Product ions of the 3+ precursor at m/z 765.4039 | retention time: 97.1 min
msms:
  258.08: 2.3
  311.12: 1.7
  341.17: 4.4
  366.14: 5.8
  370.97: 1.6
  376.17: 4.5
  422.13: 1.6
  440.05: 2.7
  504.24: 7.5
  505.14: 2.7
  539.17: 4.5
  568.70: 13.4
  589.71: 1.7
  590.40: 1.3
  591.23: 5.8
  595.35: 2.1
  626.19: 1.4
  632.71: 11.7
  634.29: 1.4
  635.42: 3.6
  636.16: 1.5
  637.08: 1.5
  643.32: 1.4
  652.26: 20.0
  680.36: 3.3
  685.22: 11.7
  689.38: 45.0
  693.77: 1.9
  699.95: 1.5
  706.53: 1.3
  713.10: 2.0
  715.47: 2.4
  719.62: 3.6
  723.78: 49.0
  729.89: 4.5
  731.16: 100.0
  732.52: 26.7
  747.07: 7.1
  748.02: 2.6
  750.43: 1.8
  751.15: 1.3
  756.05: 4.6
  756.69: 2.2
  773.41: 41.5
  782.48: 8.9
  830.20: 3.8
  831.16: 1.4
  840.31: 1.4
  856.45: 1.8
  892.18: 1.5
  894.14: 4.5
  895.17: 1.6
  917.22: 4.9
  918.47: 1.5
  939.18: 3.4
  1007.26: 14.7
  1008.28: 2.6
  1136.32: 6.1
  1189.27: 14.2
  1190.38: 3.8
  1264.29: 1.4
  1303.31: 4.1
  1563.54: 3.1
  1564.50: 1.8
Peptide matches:
1) (+229.16)-DC(+57.02)LEFIEQLSVPEEK(+229.16) (99%)
Modified residues: a TMT 6/10/11-plex tag on the N-terminus, carbamidomethylation on C2 and a TMT 6/10/11-plex tag on K15
Molecular formula: C96[13C]8H166N20[15N]2O33S
Calculated monoisotopic mass: 2293.1917 Da
Bond coverage: 9 of 14
Protein match: TBC1 domain family member 23 (Tbc1d23, Q8K0F1)
Protein's organism: Mus musculus
Precursor neutral mass: 2293.190 Da
Order not shown by the fragments: D1-E4, P12-E14
Explained peaks: [(376.17, "y1"), (731.16, "y4"), (366.14, "y4(2+)"), (917.22, "y6"), (747.07, "b4"), (894.14, "b5"), (1007.26, "b6"), (1136.32, "b7"), (568.70, "b7(2+)"), (632.71, "b8(2+)"), (689.38, "b9(2+)"), (732.52, "b10(2+)"), (1563.54, "b11"), (782.48, "b11(2+)"), (680.36, "b9-18(2+)"), (723.78, "b10-18(2+)"), (773.41, "b11-18(2+)"), (748.02, "b4 iso1"), (895.17, "b5 iso1"), (1008.28, "b6 iso1"), (1564.50, "b11 iso1")]

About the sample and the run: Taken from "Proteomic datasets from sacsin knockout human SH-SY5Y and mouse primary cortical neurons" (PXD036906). Species sampled: Mus musculus. Digestion of the proteins employed trypsin. The data were collected using CID fragmentation. Expect fragment mass errors of up to 0.5 m/z.